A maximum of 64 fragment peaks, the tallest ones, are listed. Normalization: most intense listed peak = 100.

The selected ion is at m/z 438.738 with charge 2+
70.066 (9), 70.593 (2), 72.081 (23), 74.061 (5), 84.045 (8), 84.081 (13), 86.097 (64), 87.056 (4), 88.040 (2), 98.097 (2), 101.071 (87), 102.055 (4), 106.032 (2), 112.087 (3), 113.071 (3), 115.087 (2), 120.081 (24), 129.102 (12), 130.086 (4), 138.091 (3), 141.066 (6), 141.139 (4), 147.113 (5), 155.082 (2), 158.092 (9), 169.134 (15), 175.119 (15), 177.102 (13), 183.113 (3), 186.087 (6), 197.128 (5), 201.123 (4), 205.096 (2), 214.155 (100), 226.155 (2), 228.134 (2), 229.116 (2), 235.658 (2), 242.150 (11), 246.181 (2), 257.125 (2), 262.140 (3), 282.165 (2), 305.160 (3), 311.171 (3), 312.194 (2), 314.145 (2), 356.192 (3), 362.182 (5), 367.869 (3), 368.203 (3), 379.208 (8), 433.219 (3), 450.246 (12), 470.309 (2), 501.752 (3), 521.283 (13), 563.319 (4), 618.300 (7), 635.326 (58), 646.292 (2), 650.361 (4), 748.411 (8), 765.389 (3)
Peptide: (cam)-ALNAAGFR
Confidence in the match: very likely, 90%
Alternatives: none found
Chemical formula: C38H61N13O11
Theoretical neutral mass: 875.4614 Da
Explained intensity: 72%
Backbone bonds with an ion: 6 of 7
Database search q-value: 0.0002
Stretches of unproven order: G6-F7
Explained peaks: 175.12 y(1); 379.21 y(3); 450.25 y(4); 521.28 y(5); 635.33 y(6); 748.41 y(7); 242.15 b(2); 356.19 b(3); 158.09 y(1)-NH3; 305.16 y(2)-NH3; 362.18 y(3)-NH3; 433.22 y(4)-NH3; 618.30 y(6)-NH3; 101.07 a(1); 214.16 a(2); 177.10 GF-CO internal; 186.09 NA internal; 205.10 GF internal; 228.13 LN internal; 257.13 NAA internal; 314.15 NAAG internal; 86.10 imm(L/I); 87.06 imm(N); 112.09 imm(R-NH3); 120.08 imm(F)

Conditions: The sample: method: data-dependent acquisition. Digestion protease: trypsin. Fragmentation = HCD.